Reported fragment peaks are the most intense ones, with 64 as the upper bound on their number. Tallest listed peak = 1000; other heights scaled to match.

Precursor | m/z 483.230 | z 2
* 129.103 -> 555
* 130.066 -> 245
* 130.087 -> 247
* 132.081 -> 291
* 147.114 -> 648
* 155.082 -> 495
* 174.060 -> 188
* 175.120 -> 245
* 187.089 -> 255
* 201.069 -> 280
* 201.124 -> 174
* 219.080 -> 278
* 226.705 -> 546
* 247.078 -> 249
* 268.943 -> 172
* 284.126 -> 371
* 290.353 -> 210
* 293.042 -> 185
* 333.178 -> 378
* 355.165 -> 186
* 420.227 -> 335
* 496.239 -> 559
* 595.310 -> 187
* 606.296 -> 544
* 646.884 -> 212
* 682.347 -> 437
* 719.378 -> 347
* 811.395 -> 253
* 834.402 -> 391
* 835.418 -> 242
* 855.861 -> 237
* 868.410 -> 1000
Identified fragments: 147.114 -> y1 +K | 333.178 -> y3 +GE | 496.239 -> y4 +Y | 595.310 -> y5 +V | 682.347 -> y6 +S | 811.395 -> y7 +E | 868.410 -> y8 +G | 155.082 -> b2 +PG | 284.126 -> b3 +E | 129.103 -> y1-H2O | 130.087 -> y1-NH3
Candidates, best first:
#1 PGESVYGEK (fairly confident)
Molecular formula: C42H64N10O16; Calculated mass: 964.4502 Da; Share of listed intensity explained: 47%; Bond coverage: 7 of 8; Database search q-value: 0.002; Source protein: rRNA 2'-O-methyltransferase fibrillarin (FBL, P22087); Protein positions: 113-121; Species: Homo sapiens; Precursor neutral mass: 964.445 Da

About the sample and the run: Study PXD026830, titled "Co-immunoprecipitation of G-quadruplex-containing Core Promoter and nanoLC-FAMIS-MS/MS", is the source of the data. The sample is from Homo sapiens. Sample details: strain: HEK293T; material: nuclear extract; extract: pull-down with biotinylated G4-containing core promoter DNA; treatment: TMPyP4; dose: 20 µM. Enzyme: trypsin. Fragmentation was carried out by HCD, with Orbitrap Exploris 480 as the instrument.